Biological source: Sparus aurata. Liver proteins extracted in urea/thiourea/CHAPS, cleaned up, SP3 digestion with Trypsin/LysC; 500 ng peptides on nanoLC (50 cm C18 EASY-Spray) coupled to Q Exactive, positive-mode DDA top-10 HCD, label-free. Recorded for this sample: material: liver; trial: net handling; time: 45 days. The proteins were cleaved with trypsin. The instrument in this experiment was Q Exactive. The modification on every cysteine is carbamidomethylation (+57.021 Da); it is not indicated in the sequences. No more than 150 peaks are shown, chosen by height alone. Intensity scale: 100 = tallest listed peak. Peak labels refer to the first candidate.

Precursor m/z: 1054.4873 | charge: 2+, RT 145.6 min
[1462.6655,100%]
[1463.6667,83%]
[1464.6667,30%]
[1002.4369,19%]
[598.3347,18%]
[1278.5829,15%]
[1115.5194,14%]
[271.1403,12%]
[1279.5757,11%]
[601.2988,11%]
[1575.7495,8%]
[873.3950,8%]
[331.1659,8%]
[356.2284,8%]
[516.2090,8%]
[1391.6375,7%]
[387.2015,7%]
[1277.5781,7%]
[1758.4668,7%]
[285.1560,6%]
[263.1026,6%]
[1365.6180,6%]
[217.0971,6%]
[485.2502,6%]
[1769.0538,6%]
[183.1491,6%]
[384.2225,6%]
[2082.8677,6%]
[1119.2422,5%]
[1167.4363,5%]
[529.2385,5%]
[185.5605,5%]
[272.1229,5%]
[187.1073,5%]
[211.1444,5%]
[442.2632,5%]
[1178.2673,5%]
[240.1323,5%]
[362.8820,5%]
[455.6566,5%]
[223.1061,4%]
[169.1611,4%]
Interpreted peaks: {"485.25": "y3+ +YFR", "598.33": "y4+ +L", "873.40": "y6+ +CD", "1002.44": "y7+ +E", "1115.52": "y8+ +I", "1278.58": "y9+ +Y", "1365.62": "y10+ +S", "1462.67": "y11+ +P", "1575.75": "y12+ +L", "263.10": "b2+ +FD", "516.21": "b5-NH3+", "183.15": "internal LP-CO", "211.14": "internal LP", "271.14": "internal VGN", "272.12": "internal DVG", "285.16": "internal GNL", "384.22": "internal VGNL", "1279.58": "y9+ M+1", "1463.67": "y11+ M+1", "1464.67": "y11+ M+2"}
Suggested sequence: FDVGNLPSYIECDLYFR (90%)
Chemical formula: C97H138N22O29S
Calculated monoisotopic mass: 2106.9721 Da
Explained intensity: 74%
Cleavages seen: 10 of 16
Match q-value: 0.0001
Organism: Sparus aurata
Neutral mass: 2106.960 Da
Order taken from the database: F1-D2, V3-N5, C12-D13, Y15-R17